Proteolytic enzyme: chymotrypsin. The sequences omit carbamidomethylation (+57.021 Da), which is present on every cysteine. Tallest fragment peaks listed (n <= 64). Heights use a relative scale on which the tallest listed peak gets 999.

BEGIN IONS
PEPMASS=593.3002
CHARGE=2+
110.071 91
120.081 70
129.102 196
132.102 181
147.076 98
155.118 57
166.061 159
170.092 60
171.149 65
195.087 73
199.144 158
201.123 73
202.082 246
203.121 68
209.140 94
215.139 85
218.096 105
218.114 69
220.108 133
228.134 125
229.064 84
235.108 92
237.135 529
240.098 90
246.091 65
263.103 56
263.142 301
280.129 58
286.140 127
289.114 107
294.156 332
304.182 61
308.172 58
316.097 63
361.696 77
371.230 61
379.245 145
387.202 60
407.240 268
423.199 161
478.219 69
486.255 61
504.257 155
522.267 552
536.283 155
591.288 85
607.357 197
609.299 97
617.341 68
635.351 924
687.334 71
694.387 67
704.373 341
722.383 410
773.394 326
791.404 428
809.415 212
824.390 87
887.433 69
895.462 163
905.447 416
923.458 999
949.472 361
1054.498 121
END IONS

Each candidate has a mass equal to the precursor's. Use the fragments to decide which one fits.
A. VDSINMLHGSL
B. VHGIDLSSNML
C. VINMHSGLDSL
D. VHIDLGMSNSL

Option B: VHGIDLSSNML. Matched ions (b and y): 4 for A, 13 for B, 4 for C and 5 for D.

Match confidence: 99%
Peak identities: immonium H at 110.071, y1 at 132.102, internal HG at 195.087, internal LS at 201.123, internal SN at 202.082, a2 at 209.140, internal NM-CO at 218.096, b2 at 237.135, internal NM at 246.091, y2 at 263.142, internal GID at 286.140, internal SSN at 289.114, b3 at 294.156, internal HGI at 308.172, b7²⁺ at 361.696, a4 at 379.245, b4 at 407.240, internal HGID at 423.199, b5-H2O at 504.257, b5 at 522.267, a6 at 607.357, b6-H2O at 617.341, b6 at 635.351, a7 at 694.387, b7-H2O at 704.373, b7 at 722.383, b8-H2O at 791.404, b8 at 809.415, a9 at 895.462, b9-H2O at 905.447, b9 at 923.458, y9 at 949.472, b10 at 1054.498